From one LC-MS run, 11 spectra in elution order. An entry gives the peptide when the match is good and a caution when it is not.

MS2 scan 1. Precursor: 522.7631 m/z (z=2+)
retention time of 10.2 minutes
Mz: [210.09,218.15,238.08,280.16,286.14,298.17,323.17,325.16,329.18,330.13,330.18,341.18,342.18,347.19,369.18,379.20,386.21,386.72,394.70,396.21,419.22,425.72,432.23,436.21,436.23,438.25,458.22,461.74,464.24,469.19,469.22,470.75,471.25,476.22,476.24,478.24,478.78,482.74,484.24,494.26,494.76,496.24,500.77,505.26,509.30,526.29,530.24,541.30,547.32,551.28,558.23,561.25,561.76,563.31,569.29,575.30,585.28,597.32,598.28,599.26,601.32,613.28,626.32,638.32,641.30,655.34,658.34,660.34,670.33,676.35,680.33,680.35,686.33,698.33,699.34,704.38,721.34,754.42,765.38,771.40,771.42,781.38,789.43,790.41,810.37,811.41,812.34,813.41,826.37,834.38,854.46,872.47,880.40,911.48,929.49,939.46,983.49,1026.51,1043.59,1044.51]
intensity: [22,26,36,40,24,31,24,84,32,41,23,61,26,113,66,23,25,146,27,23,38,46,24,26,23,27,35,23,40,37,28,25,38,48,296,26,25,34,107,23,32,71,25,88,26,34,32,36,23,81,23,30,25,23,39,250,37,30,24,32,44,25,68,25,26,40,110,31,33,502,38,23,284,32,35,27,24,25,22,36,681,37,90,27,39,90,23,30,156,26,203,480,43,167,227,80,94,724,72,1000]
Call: DGT[-18.0106]ITVEEAK (very likely)
Modifications: dehydration on T3 | Share of listed intensity explained: 55% | Protein: Chaperonin GroEL (groEL, B2UKV8) | Protein's organism: Akkermansia muciniphila
Explained peaks:
ion	m/z
y2	218.15
y3	347.19
y4	476.24
y5	575.30
y6	676.35
y7	789.43
y8	872.47
y9	929.49
b4	369.18
b6	569.29
b7	698.33
y3-H2O	329.18
y4-H2O	458.22
y6-H2O	658.34
y7-H2O	771.42
y7-H2O++	386.21
y8-H2O	854.46
y9-H2O	911.48
b3-H2O	238.08
b6-H2O	551.28
b7-H2O	680.33
b9-H2O	880.40
a4	341.18
a6	541.30
prec	1044.51
internal EEA	330.13

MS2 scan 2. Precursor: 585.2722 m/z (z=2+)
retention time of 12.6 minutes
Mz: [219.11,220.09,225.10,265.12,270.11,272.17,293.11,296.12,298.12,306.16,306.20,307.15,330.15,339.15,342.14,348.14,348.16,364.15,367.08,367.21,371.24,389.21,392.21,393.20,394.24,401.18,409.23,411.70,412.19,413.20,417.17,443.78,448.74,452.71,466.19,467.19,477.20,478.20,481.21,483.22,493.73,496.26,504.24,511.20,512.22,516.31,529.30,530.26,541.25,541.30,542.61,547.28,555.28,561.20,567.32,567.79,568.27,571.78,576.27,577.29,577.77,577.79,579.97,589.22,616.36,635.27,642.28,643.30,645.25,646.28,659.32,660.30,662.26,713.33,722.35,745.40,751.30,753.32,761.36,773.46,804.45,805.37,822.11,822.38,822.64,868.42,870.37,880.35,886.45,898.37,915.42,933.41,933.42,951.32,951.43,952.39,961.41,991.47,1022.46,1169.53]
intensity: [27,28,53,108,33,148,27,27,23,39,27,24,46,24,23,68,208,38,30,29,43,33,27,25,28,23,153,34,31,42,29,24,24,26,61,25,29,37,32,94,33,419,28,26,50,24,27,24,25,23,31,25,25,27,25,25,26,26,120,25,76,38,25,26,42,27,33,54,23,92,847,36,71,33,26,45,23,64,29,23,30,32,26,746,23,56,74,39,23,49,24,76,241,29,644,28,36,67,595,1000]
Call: FAEYYSHPR (near certain)
Modifications: none | Share of listed intensity explained: 65% | Protein: Catalase (Amuc_2070, B2UPA8) | Protein's organism: Akkermansia muciniphila
Explained peaks:
ion	m/z
y2	272.17
y3	409.23
y4	496.26
y5	659.32
y6	822.38
y6++	411.70
y7	951.43
y8	1022.46
b2	219.11
b3	348.16
b7	898.37
y6-NH3	805.37
y7-H2O	933.42
b3-H2O	330.15
b7-H2O	880.35
a7	870.37
prec-H2O++	576.27
prec	1169.53
internal AEY	364.15

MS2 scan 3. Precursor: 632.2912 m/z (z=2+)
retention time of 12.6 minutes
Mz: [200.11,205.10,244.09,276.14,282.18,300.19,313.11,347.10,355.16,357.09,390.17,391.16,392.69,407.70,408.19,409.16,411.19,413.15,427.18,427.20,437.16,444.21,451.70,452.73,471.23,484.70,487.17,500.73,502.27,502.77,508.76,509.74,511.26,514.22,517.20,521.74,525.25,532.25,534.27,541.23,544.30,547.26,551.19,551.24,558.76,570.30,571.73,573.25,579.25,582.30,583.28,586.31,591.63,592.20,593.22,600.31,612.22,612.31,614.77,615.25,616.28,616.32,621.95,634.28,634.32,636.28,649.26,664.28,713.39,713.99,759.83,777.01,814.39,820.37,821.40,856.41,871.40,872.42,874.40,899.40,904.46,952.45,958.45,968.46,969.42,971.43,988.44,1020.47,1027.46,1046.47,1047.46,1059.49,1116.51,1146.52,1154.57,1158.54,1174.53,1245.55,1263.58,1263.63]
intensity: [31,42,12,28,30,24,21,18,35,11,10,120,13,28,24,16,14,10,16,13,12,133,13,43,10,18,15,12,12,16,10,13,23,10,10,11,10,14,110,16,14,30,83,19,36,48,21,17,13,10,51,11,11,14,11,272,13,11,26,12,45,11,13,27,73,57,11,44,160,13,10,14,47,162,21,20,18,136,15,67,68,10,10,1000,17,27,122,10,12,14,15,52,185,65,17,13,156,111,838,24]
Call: FGADC[+57.0215]IRPEQA (near certain)
Modifications: carbamidomethylation on C5 | Share of listed intensity explained: 51% | Protein: Serine--tRNA ligase (serS, B2UPP6) | Protein's organism: Akkermansia muciniphila
Explained peaks:
ion	m/z
y4	444.21
y5	600.31
y6	713.39
y8	988.44
y9	1059.49
y10	1116.51
y10++	558.76
b2	205.10
b3	276.14
b4	391.16
b5	551.19
b6	664.28
b7	820.37
b9	1046.47
b10	1174.53
y4-NH3	427.18
y5-H2O	582.30
y5-NH3	583.28
y7-NH3	856.41
y8-NH3	971.43
y9-NH3++	521.74
b8-H2O	899.40
b10-NH3++	579.25
a6	636.28
prec	1263.58
internal GAD	244.09
internal ADC[+57.0215]	347.10
internal PEQ	355.16
internal RPEQ	511.26

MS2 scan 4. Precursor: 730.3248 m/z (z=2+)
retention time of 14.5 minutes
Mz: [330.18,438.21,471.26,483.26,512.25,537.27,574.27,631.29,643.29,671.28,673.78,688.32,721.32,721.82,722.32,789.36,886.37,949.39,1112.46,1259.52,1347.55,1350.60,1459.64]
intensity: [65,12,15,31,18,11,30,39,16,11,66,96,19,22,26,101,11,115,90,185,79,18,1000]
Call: LSFYC[+57.0215]TGGHFDR (near certain)
Modifications: carbamidomethylation on C5 | Share of listed intensity explained: 91% | Protein: Transcriptional regulator, DeoR family (Amuc_0468, B2UNT6) | Protein's organism: Akkermansia muciniphila
Explained peaks:
ion	m/z
y4	574.27
y5	631.29
y6	688.32
y7	789.36
y8	949.39
y9	1112.46
y10	1259.52
y11++	673.78
b5	671.28
b8	886.37
b3-H2O	330.18
a5	643.29
prec-H2O++	721.32
prec-NH3++	721.82
prec	1459.64
prec-NH3++ iso1	722.32

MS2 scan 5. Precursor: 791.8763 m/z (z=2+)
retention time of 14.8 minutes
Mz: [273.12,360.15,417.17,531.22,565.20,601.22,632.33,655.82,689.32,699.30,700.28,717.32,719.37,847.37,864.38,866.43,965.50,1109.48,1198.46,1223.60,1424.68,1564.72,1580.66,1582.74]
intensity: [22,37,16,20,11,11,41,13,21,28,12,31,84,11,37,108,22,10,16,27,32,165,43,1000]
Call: TGNSGGGSVFSGTLEGR (near certain)
Modifications: none | Share of listed intensity explained: 86% | Protein: Outer membrane autotransporter barrel domain protein (Amuc_1283, B2URM3) | Protein's organism: Akkermansia muciniphila
Explained peaks:
ion	m/z
y6	632.33
y7	719.37
y8	866.43
y9	965.50
y13	1223.60
y14++	655.82
y15	1424.68
b3	273.12
b4	360.15
b5	417.17
b7	531.22
b9	717.32
b10	864.38
b13	1109.48
b8-NH3	601.22
b9-H2O	699.30
b9-NH3	700.28
a9	689.32
prec	1582.74

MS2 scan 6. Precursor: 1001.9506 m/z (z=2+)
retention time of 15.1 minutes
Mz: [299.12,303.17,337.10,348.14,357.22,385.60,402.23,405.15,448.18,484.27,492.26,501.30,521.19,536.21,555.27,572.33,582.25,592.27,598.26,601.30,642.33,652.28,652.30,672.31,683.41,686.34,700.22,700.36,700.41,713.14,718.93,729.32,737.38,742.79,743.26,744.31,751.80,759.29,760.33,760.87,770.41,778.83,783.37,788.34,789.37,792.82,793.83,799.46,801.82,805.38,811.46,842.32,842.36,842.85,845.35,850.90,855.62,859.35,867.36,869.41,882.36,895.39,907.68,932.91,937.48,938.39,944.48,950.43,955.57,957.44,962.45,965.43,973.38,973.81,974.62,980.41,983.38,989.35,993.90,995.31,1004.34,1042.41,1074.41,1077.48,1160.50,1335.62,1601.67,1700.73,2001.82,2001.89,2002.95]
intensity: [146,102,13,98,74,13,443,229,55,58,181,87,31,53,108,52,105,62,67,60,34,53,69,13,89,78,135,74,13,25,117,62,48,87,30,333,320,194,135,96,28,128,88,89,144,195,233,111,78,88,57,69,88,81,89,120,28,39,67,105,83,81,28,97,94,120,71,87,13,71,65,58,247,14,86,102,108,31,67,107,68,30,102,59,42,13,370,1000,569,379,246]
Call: TTYDTYNNSNEQAVVLGN (likely)
Explained peaks:
ion	m/z
y3	303.17
y4	402.23
y5	501.30
y7	700.41
b7	859.35
b8	973.38
b14	1601.67
b15	1700.73
y5-NH3	484.27
b7-NH3	842.32
b9-H2O	1042.41

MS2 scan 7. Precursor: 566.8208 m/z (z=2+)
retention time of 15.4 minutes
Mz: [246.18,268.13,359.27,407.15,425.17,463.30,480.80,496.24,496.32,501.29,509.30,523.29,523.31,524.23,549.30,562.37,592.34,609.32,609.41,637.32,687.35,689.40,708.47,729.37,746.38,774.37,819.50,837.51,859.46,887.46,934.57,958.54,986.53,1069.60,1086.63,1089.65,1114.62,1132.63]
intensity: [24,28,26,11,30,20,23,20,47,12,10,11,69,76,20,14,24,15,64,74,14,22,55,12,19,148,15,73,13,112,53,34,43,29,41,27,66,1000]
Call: DT[-18.0106]PEVIHLVK (very likely)
Modifications: dehydration on T2 | Share of listed intensity explained: 83% | Protein: DJ-1 family protein (Amuc_0946, B2UQP3) | Protein's organism: Akkermansia muciniphila
Explained peaks:
ion	m/z
y2	246.18
y3	359.27
y4	496.32
y5	609.41
y6	708.47
y7	837.51
y8	934.57
y9++	509.30
b4	425.17
b5	524.23
b6	637.32
b7	774.37
b8	887.46
b9	986.53
y7-H2O	819.50
b4-H2O	407.15
a3	268.13
a5	496.24
a6	609.32
a7	746.38
a8	859.46
prec	1132.63
internal VIHL	463.30
internal PEVIHL	689.40

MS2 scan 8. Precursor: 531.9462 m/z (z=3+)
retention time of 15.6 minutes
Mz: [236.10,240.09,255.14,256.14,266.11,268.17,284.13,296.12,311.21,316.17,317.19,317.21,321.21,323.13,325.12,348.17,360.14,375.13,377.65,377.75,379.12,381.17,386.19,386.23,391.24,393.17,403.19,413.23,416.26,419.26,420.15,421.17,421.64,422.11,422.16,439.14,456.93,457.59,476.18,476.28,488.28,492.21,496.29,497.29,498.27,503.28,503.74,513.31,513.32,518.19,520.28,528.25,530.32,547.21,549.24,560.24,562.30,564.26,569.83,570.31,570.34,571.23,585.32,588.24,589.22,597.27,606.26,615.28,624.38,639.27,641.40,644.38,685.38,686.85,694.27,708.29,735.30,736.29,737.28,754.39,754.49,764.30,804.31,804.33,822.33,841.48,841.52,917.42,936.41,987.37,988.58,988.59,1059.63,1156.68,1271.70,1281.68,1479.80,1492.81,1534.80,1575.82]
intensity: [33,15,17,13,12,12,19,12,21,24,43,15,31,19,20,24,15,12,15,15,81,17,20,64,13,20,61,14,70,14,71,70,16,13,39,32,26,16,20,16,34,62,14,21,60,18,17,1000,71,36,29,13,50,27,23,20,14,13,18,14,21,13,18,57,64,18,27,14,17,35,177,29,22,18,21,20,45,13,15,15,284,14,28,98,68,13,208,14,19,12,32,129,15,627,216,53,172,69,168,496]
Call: NE[-18.0106]PDPAFSLKPVAAR (likely); NEPD[-18.0106]PAFSLKPVAAR (long shot)
Protein: Phosphoglycerate kinase (pgk, B2UKW8) | Protein's organism: Akkermansia muciniphila
Explained peaks under the best match:
ion	m/z
y3	317.19
y4	416.26
y5	513.31
y6	641.40
y6++	321.21
y7	754.49
y7++	377.75
y8	841.52
y9	988.59
y10	1059.63
y10++	530.32
y11	1156.68
y12	1271.70
y13+++	456.93
y14	1479.80
b3	323.13
b6	606.26
y5-NH3	496.29
y6-NH3	624.38
y11-H2O++	569.83
b4-H2O	420.15
b5-NH3	518.19
b6-H2O	588.24
b6-NH3	589.22
b7-H2O	735.30
b7-NH3	736.29
b8-H2O	822.33
b9-NH3	936.41
internal PVA	268.17
internal PAF	316.17
internal PAFS	403.19
internal E[-18.0106]PDP	421.17
internal FSLK	476.28
internal PAFSLK	644.38

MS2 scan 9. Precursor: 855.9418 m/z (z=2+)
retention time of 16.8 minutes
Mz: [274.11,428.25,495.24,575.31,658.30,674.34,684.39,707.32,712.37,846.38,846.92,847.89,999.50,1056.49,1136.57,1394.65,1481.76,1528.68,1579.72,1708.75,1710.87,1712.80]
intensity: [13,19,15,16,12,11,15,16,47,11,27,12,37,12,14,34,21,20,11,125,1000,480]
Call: TQVVFHPEVNQDVAK (very likely)
Modifications: none | Share of listed intensity explained: 61% | Protein: Aspartate--tRNA(Asp/Asn) ligase (aspS, B2UKU7) | Protein's organism: Akkermansia muciniphila
Explained peaks:
ion	m/z
y6	674.34
y9	999.50
y10	1136.57
y13	1481.76
b4	428.25
b5	575.31
b6	712.37
b12	1394.65
prec	1710.87

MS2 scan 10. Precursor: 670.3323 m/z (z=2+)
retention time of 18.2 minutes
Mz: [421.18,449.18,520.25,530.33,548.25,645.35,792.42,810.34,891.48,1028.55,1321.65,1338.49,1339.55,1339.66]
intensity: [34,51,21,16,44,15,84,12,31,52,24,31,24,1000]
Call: [-18.0106]-EAEHVFDELLR (likely)
Explained peaks:
ion	m/z
y4	530.33
y5	645.35
y6	792.42
y7	891.48
y8	1028.55
b4	449.18
b5	548.25
b7	810.34
a4	421.18
a5	520.25
prec	1339.66

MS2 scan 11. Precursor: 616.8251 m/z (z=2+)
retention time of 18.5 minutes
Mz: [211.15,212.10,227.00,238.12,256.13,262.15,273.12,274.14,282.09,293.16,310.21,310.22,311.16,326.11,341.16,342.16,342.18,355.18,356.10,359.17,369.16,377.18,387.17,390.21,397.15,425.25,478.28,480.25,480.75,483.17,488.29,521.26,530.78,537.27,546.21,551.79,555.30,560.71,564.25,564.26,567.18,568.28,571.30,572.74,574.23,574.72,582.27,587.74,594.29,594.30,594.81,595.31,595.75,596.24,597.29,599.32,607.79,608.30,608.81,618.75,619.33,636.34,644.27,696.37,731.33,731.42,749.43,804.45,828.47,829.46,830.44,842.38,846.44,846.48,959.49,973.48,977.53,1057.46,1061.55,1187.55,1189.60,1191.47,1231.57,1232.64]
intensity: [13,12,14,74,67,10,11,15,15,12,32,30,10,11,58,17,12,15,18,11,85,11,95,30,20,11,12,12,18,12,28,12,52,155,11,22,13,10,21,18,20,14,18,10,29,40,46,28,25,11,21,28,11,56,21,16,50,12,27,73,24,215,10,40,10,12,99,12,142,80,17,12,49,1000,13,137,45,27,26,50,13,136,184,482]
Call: ATT[-18.0106]MPLVFQSR (likely); AT[-18.0106]TMPLVFQSR (long shot)
Protein: Phosphoenolpyruvate carboxykinase [GTP] (pckG, B2URF0) | Protein's organism: Akkermansia muciniphila
Explained peaks under the best match:
ion	m/z
y2	262.15
y3	390.21
y4	537.27
y5	636.34
y6	749.43
y7	846.48
y8	977.53
y9++	530.78
b3	256.13
b4	387.17
b7	696.37
y5-NH3	619.33
y6-H2O	731.42
y7-H2O	828.47
y7-NH3	829.46
y8-H2O++	480.25
y8-NH3++	480.75
b3-H2O	238.12
b4-H2O	369.16
prec	1232.64
internal PLV	310.21
internal MPL	342.18
internal LVFQ	488.29

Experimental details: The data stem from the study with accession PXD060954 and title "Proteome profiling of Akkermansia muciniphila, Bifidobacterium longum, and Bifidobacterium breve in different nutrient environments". The sample was obtained from Akkermansia muciniphila ATCC BAA-835. Sample details: strain: ATCC BAA-835; treatment: monoculture; medium: BHI base medium; material: cell pellet; time: 24 h. Proteolysis was carried out with trypsin. For these measurements the instrument was timsTOF Pro.